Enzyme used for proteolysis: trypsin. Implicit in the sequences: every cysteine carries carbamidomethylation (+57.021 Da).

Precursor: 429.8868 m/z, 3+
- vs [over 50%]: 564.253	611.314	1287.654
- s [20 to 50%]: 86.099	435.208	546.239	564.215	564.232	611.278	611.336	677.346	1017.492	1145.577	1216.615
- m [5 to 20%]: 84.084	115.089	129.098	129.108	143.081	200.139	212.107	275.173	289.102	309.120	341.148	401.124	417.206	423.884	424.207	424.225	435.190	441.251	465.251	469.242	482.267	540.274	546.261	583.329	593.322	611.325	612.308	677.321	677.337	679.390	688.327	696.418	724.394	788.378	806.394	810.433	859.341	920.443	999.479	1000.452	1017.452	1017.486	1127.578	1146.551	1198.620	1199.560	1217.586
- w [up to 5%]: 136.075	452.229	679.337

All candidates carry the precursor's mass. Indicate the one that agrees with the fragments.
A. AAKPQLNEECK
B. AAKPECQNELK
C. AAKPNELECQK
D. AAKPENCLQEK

C
For the b and y ions, the match counts are 5 for A, 5 for B, 13 for C and 7 for D.

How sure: high
Labelled peaks: 564.253 = y4; 611.314 = b6; 1287.654 = parent; 1145.577 = y9; 1216.615 = y10; 435.208 = y3; 546.239 = y4-H2O; 86.099 = imm(L/I); 677.321 = y5; 341.148 = int. PNE; 1127.578 = y9-H2O; 482.267 = b5; 724.394 = b7; 1017.452 = y8; 469.242 = int. KPNE; 1198.620 = y10-H2O; 583.329 = a6; 143.081 = b2; 696.418 = a7; 115.089 = a2; 1000.452 = y8-NH3; 424.207 = parent-NH3³⁺; 200.139 = int. AK; 612.308 = b6 iso1; 593.322 = b6-H2O; 423.884 = parent-H2O³⁺; 289.102 = int. CQ; 275.173 = y2; 999.479 = y8-H2O; 1199.560 = y10-NH3; 212.107 = int. PN; 806.394 = y6; 84.084 = imm(K-NH3); 465.251 = b5-NH3; 788.378 = y6-H2O; 920.443 = y7